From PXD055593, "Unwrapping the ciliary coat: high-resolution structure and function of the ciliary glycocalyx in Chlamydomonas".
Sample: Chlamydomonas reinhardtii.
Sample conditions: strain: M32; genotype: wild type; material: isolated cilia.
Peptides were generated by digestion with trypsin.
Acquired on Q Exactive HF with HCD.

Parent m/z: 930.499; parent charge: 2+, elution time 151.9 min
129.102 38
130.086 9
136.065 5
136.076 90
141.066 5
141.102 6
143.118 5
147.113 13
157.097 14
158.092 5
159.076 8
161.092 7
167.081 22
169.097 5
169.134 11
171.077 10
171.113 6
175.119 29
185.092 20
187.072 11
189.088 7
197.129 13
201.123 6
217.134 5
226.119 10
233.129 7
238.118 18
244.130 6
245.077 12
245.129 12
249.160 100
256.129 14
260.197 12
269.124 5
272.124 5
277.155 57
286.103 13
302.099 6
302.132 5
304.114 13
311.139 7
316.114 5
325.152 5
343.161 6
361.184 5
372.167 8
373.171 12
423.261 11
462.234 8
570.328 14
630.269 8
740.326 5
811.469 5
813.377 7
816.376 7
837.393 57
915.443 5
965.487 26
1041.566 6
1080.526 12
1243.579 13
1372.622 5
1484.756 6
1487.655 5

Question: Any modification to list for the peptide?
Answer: Nope.

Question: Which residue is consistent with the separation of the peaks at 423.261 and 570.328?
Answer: Subtraction gives 147.067, which matches the residue mass of phenylalanine (F) (147.068).

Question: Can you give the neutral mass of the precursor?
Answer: M = (m/z − 1.00728) × 2 = 1858.983 Da.

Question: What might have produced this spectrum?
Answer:
1. YLVPSASTTEAAVFYLK - 99%

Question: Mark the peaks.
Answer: 147.113 = y1; 260.197 = y2; 423.261 = y3; 570.328 = y4; 811.469 = y7; 1041.566 = y9; 1484.756 = y14; 277.155 = b2; 129.102 = y1-H2O; 130.086 = y1-NH3; 249.160 = a2; 238.118 = int(PSA-H2O); 256.129 = int(PSA); 272.124 = int(EAA); 302.132 = int(TEA); 343.161 = int(PSAS); 373.171 = int(TEAA); 136.076 = imm(Y)

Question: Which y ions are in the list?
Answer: y1, y2, y3, y4, y7, y9 and y14.

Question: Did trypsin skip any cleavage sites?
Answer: Zero.

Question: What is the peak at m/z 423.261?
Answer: Assignment for m/z 423.261: y3, i.e. the last 3 residues (YLK), charge 1+.